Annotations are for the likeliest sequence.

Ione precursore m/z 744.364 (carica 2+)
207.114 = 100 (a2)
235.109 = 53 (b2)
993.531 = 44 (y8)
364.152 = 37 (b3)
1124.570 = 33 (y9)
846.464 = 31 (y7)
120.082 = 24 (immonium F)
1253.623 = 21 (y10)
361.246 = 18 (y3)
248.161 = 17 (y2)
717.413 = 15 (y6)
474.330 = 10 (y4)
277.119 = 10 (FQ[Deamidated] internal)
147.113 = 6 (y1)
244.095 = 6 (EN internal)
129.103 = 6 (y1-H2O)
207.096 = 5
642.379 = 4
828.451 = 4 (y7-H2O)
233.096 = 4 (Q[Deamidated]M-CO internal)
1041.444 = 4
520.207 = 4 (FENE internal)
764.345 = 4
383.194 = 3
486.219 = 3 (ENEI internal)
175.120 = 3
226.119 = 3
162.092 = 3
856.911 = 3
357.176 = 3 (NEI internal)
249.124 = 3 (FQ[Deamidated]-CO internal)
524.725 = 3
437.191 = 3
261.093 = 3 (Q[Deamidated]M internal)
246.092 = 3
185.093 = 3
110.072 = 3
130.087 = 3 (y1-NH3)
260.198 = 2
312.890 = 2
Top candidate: SFQ[Deamidated]MFENEIITK (99%)
Formula: C67H102N14O22S
Share of listed intensity explained: 90%
Backbone bonds with an ion: 9 of 11
From protein: Dedicator of cytokinesis protein 1 (DOCK1, Q14185)
Residues whose order the peaks leave open: S1-F2, N7-E8

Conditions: This sample is of Homo sapiens origin. Protein cleavage by trypsin. Peptides were fragmented with HCD.